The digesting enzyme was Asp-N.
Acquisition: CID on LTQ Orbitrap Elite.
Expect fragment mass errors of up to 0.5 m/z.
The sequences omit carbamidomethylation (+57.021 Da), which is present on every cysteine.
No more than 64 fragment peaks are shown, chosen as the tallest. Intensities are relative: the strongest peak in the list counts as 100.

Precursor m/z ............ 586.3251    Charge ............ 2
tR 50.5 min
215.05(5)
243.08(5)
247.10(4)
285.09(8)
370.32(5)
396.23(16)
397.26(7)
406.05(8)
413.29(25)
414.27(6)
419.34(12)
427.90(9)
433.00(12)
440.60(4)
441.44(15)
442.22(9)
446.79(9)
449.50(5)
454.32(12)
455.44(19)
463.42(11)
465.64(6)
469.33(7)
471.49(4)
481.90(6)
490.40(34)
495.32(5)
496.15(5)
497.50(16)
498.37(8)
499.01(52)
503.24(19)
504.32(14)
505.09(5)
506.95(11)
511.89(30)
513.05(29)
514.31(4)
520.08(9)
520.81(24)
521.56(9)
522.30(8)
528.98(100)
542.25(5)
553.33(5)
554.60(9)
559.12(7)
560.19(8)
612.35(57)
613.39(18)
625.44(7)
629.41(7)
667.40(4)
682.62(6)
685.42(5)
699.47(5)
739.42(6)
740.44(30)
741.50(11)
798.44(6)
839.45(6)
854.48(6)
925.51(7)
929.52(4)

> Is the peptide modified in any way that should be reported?
The answer is no.

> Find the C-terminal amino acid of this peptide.
Residue: glutamate (E).

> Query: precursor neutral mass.
Mass (neutral) 1170.636 Da, computed as (m/z − 1.00728) × 2.

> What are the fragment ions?
247.10 y2 +VE
560.19 y5 +KNA
528.98 y10++
612.35 b6
740.44 b7 +K
854.48 b8 +N
427.90 b8++
925.51 b9 +A
463.42 b9++
542.25 y5-H2O
495.32 b5-H2O
613.39 b6 isotope
741.50 b7 isotope

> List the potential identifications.
DGLRAVKNAVE
Conf.: almost certain
Next best: none in contention